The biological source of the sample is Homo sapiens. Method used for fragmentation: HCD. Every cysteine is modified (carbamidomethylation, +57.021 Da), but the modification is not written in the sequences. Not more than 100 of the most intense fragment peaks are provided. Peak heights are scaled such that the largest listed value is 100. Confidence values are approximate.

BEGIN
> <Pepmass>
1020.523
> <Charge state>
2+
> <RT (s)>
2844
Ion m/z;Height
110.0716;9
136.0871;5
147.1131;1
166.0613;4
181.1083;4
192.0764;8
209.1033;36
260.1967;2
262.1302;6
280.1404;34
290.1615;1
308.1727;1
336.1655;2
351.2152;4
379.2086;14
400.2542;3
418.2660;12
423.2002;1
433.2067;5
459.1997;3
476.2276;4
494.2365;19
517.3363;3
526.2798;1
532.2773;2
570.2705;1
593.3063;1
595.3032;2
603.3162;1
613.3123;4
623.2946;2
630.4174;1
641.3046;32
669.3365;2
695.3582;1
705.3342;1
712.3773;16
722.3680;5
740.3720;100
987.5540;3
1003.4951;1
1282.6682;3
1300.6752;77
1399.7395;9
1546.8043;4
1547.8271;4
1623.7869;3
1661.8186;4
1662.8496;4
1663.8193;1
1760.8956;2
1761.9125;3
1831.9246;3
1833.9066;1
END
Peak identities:
- 147.1131: y1
- 260.1967: y2
- 418.2660: y4
- 517.3363: y5
- 630.4174: y6
- 987.5540: y9
- 1300.6752: y12
- 1399.7395: y13
- 1546.8043: y14
- 1760.8956: y16
- 1831.9246: y17
- 209.1033: b2
- 280.1404: b3
- 379.2086: b4
- 494.2365: b5
- 641.3046: b6
- 740.3720: b7
- 400.2542: y4-H2O
- 593.3063: y11-H2O 2+
- 1282.6682: y12-H2O
- 262.1302: b3-H2O
- 476.2276: b5-H2O
- 623.2946: b6-H2O
- 722.3680: b7-H2O
- 181.1083: a2
- 351.2152: a4
- 613.3123: a6
- 712.3773: a7
- 308.1727: int HAV
- 423.2002: int HAVD
- 433.2067: int AVDF
- 110.0716: immonium H
- 1761.9125: y16 13C
Call: AHAVDFVPSEENNLVGTLK
Confidence: 99%
Modifications: none
Molecular formula: C90H142N24O30
Source protein: Pre-rRNA-processing protein TSR1 homolog (TSR1, Q2NL82)
Residues: 255-273